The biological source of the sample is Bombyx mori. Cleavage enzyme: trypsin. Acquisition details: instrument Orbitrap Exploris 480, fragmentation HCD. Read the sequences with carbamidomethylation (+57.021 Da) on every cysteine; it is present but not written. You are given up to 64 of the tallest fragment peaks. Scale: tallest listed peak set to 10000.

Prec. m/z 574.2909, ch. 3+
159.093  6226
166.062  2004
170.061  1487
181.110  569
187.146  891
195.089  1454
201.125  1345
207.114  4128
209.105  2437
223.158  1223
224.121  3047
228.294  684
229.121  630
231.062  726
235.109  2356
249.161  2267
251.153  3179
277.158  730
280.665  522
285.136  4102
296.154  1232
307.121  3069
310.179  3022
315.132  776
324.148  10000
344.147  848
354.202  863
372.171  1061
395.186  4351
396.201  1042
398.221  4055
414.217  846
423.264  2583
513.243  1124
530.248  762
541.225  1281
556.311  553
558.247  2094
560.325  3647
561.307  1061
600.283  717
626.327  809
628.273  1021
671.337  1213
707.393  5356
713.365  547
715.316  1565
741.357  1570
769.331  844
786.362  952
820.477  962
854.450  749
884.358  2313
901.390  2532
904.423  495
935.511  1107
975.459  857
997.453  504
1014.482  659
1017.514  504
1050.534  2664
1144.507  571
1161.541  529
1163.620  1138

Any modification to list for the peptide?
The answer is no.

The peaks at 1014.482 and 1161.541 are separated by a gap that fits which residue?
Spacing 147.059 -> phenylalanine (F), residue mass 147.068.

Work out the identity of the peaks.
[(310.179, "y2"), (423.264, "y3"), (560.325, "y4"), (280.665, "y4²⁺"), (707.393, "y5"), (354.202, "y5²⁺"), (820.477, "y6"), (935.511, "y7"), (1050.534, "y8"), (1163.620, "y9"), (324.148, "b2"), (395.186, "b3"), (558.247, "b4"), (671.337, "b5"), (786.362, "b6"), (901.390, "b7"), (1014.482, "b8"), (1161.541, "b9"), (296.154, "a2"), (181.110, "int(HA-CO)"), (201.125, "int(ID-CO)"), (207.114, "int(AY-CO)"), (209.105, "int(HA)"), (223.158, "int(HL-CO)"), (229.121, "int(ID)"), (231.062, "int(DD)"), (235.109, "int(AY)"), (249.161, "int(YI-CO)"), (251.153, "int(HL)"), (277.158, "int(YI)"), (285.136, "int(FH)"), (344.147, "int(IDD)"), (372.171, "int(HAY)"), (398.221, "int(IFH)"), (414.217, "int(HLY)"), (159.093, "imm(W)")]

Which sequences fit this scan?
1) WHAYIDDIFHLYK [confident, 99%]

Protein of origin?
Phenoloxidase subunit 1 (Q27451), residues 405 to 417 (not unique: other genes encoding it, 2).